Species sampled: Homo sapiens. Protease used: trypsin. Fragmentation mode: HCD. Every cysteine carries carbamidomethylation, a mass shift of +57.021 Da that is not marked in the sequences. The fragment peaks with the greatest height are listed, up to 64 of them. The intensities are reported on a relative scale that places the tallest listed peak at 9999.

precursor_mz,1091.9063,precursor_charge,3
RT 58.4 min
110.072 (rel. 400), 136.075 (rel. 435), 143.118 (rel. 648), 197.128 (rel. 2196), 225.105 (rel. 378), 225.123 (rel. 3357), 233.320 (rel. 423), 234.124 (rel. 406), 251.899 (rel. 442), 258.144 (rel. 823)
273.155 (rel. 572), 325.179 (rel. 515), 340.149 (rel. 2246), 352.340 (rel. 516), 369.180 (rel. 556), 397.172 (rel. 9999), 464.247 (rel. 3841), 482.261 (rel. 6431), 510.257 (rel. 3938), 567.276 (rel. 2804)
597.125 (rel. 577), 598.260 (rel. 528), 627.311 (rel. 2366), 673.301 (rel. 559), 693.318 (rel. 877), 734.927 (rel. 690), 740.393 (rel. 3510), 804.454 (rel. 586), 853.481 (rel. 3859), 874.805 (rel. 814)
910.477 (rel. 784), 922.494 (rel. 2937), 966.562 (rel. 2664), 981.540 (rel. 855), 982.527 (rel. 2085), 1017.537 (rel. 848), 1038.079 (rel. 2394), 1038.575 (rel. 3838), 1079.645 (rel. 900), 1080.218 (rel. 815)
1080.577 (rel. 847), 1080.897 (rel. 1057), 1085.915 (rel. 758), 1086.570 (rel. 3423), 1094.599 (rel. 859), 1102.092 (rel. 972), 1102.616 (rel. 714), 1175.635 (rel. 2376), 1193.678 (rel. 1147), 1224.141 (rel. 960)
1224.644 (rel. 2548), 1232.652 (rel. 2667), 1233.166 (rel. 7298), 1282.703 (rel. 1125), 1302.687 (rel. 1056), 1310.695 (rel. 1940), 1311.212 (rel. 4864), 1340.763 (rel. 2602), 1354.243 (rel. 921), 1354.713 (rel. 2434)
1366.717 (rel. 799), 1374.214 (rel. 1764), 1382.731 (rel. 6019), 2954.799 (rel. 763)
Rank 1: [Gln->pyro-Glu]-QIDGIGSGVNFQLNNQHKFNILILYSTTR - almost certain, 99%
Modified residues: cyclisation to pyroglutamate on the N-terminus; Calculated monoisotopic mass: 3272.6942 Da; Intensity explained: 67%; Bonds covered: 20 of 28; Protein: F-box only protein 4 (FBXO4, Q9UKT5); Location: 213-241; Order taken from the database: Q1-I2, G8-V9, N14-H17, S26-R29
Explained peaks:
397.17: b4
482.26: a5
1382.73: y24++
510.26: b5
853.48: y7
464.25: y4
1038.58: y17++ 13C
740.39: y6
225.12: b2
567.28: b6
1232.65: y20++
966.56: y8
1340.76: y11
1224.64: y20-NH3++ 13C
1038.08: y17++
1175.64: y19++
627.31: y5
340.15: b3
197.13: a2
1310.70: y22++
1374.21: y24-NH3++
1193.68: y10
1102.09: y18++
1224.14: y20-NH3++
1354.24: y23++
1079.65: y9
693.32: b8-H2O
981.54: y16++
258.14: internal-IGS
1085.92: precursor-H2O+++
734.93: y12++
136.08: imm Y
110.07: imm H